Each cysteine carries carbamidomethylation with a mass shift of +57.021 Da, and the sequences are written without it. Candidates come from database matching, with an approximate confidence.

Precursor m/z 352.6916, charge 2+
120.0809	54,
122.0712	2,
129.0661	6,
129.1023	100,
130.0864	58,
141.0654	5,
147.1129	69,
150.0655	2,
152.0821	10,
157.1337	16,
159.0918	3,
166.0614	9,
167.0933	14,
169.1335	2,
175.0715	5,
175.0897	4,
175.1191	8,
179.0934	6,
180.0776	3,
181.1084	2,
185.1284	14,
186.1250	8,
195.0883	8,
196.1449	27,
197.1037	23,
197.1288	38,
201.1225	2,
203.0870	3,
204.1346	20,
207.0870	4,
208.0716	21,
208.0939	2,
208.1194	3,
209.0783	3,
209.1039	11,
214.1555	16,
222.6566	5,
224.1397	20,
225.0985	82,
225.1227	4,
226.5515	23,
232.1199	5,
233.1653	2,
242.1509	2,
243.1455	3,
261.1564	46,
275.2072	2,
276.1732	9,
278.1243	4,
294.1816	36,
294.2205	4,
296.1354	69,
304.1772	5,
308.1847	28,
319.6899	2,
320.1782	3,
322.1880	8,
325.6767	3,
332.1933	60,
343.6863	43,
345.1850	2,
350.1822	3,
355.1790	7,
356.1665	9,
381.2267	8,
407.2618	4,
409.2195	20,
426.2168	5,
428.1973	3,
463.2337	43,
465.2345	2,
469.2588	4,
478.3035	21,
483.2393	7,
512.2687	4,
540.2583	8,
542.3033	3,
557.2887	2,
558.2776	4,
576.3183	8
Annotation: 147.1129: y1 +K, 204.1346: y2 +G, 261.1564: y3 +G, 332.1933: y4 +A, 463.2337: y5 +M, 232.1199: y5^2+, 576.3183: y6 +L, 242.1509: b2 +QL, 129.1023: y1-18, 130.0864: y1-17, 186.1250: y2-18, 243.1455: y3-18, 224.1397: b2-18, 225.1227: b2-17, 355.1790: b3-18, 356.1665: b3-17, 426.2168: b4-18, 483.2393: b5-18, 540.2583: b6-18, 214.1555: a2, 343.6863: prec-18^2+
Candidate sequences:
#1 QLMAGGK (99%)
Elemental formula: C29H53N9O9S
Calculated monoisotopic mass: 703.3687 Da
Precursor error: -0.1 ppm
Explained intensity: 44%
Cleavages seen: 6 of 6

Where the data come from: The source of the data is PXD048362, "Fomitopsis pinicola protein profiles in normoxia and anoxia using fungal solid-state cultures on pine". The sample was prepared from Fomitopsis pinicola. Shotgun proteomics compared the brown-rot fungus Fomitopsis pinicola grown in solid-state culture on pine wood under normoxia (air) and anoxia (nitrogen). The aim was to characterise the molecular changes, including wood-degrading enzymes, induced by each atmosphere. Cleaved with trypsin. The data come from Orbitrap Exploris 480.